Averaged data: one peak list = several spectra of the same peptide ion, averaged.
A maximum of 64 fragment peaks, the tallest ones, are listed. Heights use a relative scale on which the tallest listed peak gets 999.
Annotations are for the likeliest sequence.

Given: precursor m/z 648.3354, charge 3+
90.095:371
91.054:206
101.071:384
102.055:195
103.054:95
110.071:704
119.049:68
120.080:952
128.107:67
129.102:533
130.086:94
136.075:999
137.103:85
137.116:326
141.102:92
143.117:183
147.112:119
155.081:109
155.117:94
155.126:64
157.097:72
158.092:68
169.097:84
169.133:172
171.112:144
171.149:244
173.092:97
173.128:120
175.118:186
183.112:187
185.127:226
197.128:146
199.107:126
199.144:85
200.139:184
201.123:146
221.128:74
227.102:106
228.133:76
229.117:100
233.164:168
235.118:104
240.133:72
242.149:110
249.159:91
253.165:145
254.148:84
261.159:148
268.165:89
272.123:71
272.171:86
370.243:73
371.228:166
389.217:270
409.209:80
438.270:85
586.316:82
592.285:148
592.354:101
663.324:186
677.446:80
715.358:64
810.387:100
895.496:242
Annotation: {"175.118": "y1 +R", "592.285": "y5", "663.324": "y6 +A", "810.387": "y7 +F", "261.159": "b5(2+)", "592.354": "b6 +A", "158.092": "y1-NH3", "253.165": "b2-NH3", "102.055": "E immonium", "120.080": "F immonium"}
Proposed peptide: LRPPGAINENAFASAC(+57.02)VR
Reliability: 90%
Modified residues: carbamidomethylation on C16
Formula: C83H135N27O25S
Calculated mass: 1941.9843 Da
Bonds covered: 6 of 17
Protein's organism: Escherichia coli
Stretches of unproven order: L1-G5, I7-A11, S14-V17

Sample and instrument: In terms of species, the sample is from Escherichia coli. Ion dissociation was performed by HCD.